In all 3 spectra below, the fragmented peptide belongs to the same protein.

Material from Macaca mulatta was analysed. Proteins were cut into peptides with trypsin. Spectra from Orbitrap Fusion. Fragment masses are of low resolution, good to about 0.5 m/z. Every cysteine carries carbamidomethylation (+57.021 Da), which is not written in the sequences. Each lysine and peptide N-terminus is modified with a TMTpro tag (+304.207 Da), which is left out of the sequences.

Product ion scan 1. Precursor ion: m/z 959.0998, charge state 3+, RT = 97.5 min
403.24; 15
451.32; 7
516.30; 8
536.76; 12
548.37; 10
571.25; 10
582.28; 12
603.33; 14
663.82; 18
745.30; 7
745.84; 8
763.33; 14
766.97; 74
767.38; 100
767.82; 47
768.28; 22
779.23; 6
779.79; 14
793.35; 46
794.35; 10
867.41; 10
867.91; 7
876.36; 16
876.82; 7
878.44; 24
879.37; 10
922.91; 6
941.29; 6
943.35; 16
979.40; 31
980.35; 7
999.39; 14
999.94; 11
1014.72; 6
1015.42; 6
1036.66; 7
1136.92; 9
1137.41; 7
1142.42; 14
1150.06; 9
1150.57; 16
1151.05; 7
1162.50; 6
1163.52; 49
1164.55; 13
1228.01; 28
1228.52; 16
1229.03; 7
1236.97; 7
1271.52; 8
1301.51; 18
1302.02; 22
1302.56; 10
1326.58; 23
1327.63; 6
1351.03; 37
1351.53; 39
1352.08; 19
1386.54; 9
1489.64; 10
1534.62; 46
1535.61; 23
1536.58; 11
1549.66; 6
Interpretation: LCTNPCIYYDEYTDCSLEVR
Certainty: 99%
Matched peaks:
403.24	y3
516.30	y4
582.28	b7^2
603.33	y5
663.82	b8^2
763.33	y6
793.35	b4
794.35	b4 M+1
867.41	b11^2
878.44	y7
879.37	y7 M+1
979.40	y8
980.35	y8 M+1
999.39	b13^2
1136.92	b15^2
1142.42	y9
1163.52	b7
1164.55	b7 M+1
1228.01	b17-H2O^2
1236.97	b17^2
1271.52	y10
1302.02	b18^2
1326.58	b8
1327.63	b8 M+1
1351.53	b19^2
1386.54	y11
1489.64	b9
1549.66	y12

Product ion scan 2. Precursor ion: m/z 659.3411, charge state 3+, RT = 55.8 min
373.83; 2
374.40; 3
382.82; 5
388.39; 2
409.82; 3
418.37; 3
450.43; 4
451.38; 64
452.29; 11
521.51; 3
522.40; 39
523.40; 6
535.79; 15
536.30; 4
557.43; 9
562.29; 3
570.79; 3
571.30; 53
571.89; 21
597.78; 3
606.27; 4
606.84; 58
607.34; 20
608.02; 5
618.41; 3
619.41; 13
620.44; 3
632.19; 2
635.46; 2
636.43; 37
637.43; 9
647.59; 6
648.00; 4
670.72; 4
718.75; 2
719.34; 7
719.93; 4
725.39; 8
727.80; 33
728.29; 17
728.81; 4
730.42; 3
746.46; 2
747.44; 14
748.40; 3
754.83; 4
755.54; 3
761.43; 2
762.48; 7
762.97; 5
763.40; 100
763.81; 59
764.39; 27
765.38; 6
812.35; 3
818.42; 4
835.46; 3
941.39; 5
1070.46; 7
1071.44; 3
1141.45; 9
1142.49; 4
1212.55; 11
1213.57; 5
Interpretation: M(+15.99)SWSEEAAQNAK
Certainty: 99%
Matched peaks:
451.38	y1
522.40	y2
523.40	y2 M+1
535.79	b6^2
571.30	b7^2
606.84	b8^2
618.41	y3-H2O
619.41	y3-NH3
620.44	y3-NH3 M+1
636.43	y3
637.43	y3 M+1
725.39	b3
727.80	b10^2
746.46	y4-H2O
747.44	y4-NH3
748.40	y4-NH3 M+1
762.97	y11^2
763.81	b11^2
812.35	b4
835.46	y5
941.39	b5
1070.46	b6
1071.44	b6 M+1
1141.45	b7
1142.49	b7 M+1
1212.55	b8
1213.57	b8 M+1

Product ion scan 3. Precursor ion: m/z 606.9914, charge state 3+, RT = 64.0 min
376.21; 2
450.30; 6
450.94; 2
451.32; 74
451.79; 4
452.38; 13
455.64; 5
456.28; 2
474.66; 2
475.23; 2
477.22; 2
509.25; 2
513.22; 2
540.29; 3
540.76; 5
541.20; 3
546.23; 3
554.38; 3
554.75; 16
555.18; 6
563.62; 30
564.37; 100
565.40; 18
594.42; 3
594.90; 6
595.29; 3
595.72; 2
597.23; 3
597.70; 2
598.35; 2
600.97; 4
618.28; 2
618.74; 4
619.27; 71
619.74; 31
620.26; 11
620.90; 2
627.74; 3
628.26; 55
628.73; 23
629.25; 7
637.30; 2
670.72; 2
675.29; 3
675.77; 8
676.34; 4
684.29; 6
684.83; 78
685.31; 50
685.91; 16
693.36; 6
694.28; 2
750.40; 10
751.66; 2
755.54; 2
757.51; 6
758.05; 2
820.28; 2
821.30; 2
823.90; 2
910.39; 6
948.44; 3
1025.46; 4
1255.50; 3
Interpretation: ATCLCDTEIK
Certainty: 99%
Matched peaks:
376.21	b1
451.32	y1
513.22	b6^2
554.75	b7-H2O^2
563.62	b7^2
564.37	y2
565.40	y2 M+1
619.74	b8-H2O^2
628.26	b8^2
637.30	b3
675.77	b9-H2O^2
684.83	b9^2
693.36	y3
694.28	y3 M+1
750.40	b4
910.39	b5
1025.46	b6
1255.50	b8

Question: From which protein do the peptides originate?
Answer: Cysteine-rich secretory protein 1 (CRISP1, Q9XSD3).

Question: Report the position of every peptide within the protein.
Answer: MSWSEEAAQNAK (65-76), LCTNPCIYYDEYTDCSLEVR (206-225), ATCLCDTEIK (240-249).

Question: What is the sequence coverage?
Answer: 42 of the 249 residues, or 17%.